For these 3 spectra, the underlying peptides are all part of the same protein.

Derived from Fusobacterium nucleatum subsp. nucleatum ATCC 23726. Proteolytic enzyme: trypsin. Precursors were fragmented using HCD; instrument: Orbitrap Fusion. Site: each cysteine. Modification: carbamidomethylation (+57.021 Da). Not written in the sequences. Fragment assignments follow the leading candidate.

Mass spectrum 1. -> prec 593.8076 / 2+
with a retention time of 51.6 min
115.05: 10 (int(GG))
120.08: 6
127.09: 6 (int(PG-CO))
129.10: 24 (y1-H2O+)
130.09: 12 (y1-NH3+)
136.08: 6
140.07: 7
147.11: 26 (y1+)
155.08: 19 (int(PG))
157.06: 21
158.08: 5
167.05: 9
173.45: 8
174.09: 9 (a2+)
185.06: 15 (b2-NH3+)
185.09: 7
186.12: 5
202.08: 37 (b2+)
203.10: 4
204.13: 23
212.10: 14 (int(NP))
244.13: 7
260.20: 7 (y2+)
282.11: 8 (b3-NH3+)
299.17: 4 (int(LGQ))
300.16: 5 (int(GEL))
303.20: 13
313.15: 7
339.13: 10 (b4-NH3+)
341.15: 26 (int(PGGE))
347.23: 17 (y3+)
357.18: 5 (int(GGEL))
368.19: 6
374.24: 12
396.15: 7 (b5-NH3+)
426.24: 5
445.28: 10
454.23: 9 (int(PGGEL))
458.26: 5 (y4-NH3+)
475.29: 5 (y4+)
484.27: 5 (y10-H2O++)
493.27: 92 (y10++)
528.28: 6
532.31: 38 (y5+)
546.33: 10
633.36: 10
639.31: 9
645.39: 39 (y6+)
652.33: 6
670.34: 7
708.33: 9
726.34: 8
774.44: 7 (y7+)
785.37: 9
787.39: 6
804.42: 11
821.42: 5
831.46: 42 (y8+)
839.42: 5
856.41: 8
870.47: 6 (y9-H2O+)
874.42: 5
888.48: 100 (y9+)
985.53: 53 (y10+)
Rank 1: SNPGGELGQSIK
P(correct): 99%
Probably co-isolated: ETTDKLDAVGNSTAAVGK/3 at m/z 592.97, with y2+ 204.13, y3+ 303.20, y4+ 374.24, y5+ 445.28, y6+ 546.33, y7+ 633.36, y9+ 804.42, b8+ 874.42

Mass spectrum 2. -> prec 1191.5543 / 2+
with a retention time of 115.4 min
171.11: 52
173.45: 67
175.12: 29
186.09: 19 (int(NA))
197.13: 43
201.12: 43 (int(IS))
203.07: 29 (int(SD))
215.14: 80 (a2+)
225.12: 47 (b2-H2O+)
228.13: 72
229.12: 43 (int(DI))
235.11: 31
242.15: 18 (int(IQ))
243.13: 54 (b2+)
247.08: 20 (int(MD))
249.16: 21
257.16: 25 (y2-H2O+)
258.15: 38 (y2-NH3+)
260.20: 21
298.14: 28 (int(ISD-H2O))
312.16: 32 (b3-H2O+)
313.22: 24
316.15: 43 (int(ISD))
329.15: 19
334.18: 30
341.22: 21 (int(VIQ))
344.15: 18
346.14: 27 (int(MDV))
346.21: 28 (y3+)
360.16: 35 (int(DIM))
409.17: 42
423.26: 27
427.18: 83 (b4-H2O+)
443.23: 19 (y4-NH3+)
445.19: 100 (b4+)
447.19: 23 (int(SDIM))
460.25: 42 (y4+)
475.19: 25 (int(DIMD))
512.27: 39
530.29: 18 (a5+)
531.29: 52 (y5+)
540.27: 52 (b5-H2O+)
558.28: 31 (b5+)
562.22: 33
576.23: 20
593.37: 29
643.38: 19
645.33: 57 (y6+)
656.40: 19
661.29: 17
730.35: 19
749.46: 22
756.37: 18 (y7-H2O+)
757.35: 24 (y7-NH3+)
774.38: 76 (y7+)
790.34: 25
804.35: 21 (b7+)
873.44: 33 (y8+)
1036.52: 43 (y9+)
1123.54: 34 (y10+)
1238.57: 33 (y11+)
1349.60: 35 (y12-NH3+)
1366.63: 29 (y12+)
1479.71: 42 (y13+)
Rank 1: EISDIMDVIQDSYVENANAQK
P(correct): 90%

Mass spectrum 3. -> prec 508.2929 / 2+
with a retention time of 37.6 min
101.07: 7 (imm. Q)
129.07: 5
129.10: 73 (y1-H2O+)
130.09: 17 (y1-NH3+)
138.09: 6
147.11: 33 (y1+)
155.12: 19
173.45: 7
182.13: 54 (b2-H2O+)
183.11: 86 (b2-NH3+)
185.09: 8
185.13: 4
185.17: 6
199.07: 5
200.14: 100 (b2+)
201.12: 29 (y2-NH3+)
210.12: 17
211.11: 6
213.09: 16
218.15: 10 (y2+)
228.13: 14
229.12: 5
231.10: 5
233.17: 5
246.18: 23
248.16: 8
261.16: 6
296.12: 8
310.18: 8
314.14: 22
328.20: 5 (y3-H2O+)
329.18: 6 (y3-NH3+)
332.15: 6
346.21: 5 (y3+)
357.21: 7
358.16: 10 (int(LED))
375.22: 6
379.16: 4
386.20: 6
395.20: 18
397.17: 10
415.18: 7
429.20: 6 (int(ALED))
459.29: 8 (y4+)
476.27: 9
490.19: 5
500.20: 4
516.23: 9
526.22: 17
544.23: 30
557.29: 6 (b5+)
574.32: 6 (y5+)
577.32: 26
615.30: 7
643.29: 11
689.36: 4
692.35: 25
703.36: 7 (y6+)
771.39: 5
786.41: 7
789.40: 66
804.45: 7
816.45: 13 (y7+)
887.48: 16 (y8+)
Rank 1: KALEDLQAK
P(correct): 99%
Probably co-isolated: QVPDTTEVK/2 at m/z 508.77, with b2+ 228.13, y2+ 246.18, y3+ 375.22, y4+ 476.27, y5+ 577.32, y6+ 692.35, y7+ 789.40

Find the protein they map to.
Peptidase, S41 family (ctpA, D5RD53).

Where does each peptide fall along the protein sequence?
EISDIMDVIQDSYVENANAQK (38-58), KALEDLQAK (234-242), SNPGGELGQSIK (253-264).

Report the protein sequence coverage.
A total of 42 of 439 residues (10%).